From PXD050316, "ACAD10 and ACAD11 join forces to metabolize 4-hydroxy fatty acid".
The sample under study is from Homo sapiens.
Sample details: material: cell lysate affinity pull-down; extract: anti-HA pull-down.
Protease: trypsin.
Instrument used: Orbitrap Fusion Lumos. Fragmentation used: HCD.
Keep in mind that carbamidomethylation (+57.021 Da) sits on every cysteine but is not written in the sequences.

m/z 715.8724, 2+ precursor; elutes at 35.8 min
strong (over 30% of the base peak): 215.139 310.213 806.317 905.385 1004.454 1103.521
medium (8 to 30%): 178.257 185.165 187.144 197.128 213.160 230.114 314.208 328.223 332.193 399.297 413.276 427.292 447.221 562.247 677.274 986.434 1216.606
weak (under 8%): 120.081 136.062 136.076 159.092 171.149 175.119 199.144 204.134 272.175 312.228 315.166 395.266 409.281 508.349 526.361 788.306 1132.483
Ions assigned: y2+ +GK (204.134), y3+ +Q (332.193), y4+ +D (447.221), y5+ +D (562.247), y6+ +D (677.274), y7+ +E (806.317), y8+ +V (905.385), y9+ +V (1004.454), y10+ +V (1103.521), y11+ +L (1216.606), b2+ +LT (215.139), b3+ +L (328.223), b4+ +V (427.292), b5+ +V (526.361), y3-NH3+ (315.166), y7-H2O+ (788.306), y9-H2O+ (986.434), b2-H2O+ (197.128), b3-H2O+ (310.213), b4-H2O+ (409.281), b5-H2O+ (508.349), a2+ (187.144), a4+ (399.297), int. VV-CO (171.149), int. LV-CO (185.165), int. VV (199.144), int. LV (213.160), int. LVV (312.228), int. TLV (314.208), int. TLVV (413.276)
ID: LTLVVVEDDDQGK
Estimated confidence: 0.99
Modified residues: none; Molecular formula: C61H103N15O24; Calculated monoisotopic mass: 1429.7300 Da; Precursor mass error: +0.1 ppm; Bond coverage: 10 of 12; Source protein: Band 4.1-like protein 5 (EPB41L5, Q9HCM4); Position in protein: 281-293; Species: Homo sapiens; Observed mass: 1429.730 Da; Residues the ladder does not order: L1-T2, G12-K13